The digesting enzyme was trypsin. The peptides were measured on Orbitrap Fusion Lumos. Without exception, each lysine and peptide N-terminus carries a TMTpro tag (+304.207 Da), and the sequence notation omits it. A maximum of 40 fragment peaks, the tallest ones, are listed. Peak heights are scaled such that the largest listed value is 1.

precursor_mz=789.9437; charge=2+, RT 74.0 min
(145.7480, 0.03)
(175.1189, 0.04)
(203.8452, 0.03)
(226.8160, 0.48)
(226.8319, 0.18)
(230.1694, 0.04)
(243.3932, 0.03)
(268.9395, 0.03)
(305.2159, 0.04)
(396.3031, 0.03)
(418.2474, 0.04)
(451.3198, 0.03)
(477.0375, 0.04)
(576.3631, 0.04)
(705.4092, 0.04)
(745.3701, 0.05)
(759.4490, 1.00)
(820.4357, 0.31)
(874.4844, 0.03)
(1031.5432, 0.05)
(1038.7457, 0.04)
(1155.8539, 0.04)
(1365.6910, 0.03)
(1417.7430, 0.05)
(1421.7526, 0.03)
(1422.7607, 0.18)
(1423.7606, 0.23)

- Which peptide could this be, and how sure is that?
  GTLEDPNLFIR
Conf.: 99%

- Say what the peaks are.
  175.12 (y1), 759.45 (y6), 874.48 (y7), 576.36 (b3), 705.41 (b4), 820.44 (b5), 418.25 (y3-NH3), 305.22 (whole tag)

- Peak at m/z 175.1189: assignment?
  Ion y1 is the peak at m/z 175.1189: the last residue (R), charge 1+.

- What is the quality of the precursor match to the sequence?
  The calculated m/z equals 789.9442; accordingly, the error equals -0.6 ppm.